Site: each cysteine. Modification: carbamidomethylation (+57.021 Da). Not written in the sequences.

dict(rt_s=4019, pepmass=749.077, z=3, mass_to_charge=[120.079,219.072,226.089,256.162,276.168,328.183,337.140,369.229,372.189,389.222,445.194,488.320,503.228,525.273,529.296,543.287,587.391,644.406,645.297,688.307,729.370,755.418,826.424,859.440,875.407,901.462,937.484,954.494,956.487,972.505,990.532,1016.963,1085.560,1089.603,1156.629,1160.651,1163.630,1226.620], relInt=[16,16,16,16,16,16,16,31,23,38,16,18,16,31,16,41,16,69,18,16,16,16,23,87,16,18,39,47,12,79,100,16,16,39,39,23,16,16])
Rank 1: LSTIQNSDIIAVMSQGVVIEK
Estimated probability: 90%
Elemental formula: C97H169N25O33S
Species: Mus musculus
Peak annotations: [(372.19, "int(SQGV)"), (644.41, "y6"), (954.49, "b9-H2O"), (972.51, "b9"), (990.53, "y9"), (1089.60, "y10"), (1156.63, "b11"), (1160.65, "y11")]

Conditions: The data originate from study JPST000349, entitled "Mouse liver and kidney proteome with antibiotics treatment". The sample material stems from Mus musculus. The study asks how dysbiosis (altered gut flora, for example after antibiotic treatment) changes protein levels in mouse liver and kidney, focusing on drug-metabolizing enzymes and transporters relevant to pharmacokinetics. Sample conditions: material: liver. The proteins underwent trypsin digestion. The measurements were made on TripleTOF 5600.